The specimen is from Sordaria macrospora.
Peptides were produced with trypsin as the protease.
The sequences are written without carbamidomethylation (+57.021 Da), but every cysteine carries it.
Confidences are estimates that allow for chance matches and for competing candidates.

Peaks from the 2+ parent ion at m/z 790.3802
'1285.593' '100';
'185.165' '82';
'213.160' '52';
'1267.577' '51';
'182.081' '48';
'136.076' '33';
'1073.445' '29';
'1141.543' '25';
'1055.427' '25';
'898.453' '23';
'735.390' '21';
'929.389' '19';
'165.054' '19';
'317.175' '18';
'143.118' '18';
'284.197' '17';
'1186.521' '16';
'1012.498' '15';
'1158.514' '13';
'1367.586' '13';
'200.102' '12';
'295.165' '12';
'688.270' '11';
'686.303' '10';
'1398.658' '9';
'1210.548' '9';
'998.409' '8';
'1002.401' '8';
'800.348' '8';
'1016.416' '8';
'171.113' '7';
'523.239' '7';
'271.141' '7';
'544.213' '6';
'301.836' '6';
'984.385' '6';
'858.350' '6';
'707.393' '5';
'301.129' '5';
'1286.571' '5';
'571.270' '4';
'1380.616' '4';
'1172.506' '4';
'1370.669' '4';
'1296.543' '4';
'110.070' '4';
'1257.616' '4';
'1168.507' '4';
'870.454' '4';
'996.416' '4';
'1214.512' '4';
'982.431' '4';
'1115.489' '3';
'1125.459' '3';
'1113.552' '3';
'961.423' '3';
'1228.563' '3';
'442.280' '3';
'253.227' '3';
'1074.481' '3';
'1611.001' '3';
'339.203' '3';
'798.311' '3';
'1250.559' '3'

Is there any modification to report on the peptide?
None to report.

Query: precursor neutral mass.
Using (m/z − 1.00728) × 2, the mass is 1578.746 Da.

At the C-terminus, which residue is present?
Tyrosine, Y.

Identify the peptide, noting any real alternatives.
VIAWQHYNESGIY
Confidence in the match: 99%

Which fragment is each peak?
110.070  imm H
136.076  imm Y
143.118  internal-GI-CO
171.113  internal-GI
182.081  y1
185.165  a2
213.160  b2
284.197  b3
295.165  y2
301.129  internal-HY
523.239  internal-AWQH
544.213  internal-HYNE
571.270  b9++
707.393  a6
735.390  b6
898.453  b7
982.431  y8
1012.498  b8
1113.552  a9
1141.543  b9
1210.548  b10-H2O
1228.563  b10
1267.577  b11-H2O
1285.593  b11
1296.543  y10
1367.586  y11
1398.658  b12

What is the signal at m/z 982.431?
The annotation at m/z 982.431 is y8, which stands for the last 8 residues (HYNESGIY), charge 1+.

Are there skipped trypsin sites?
Zero missed sites.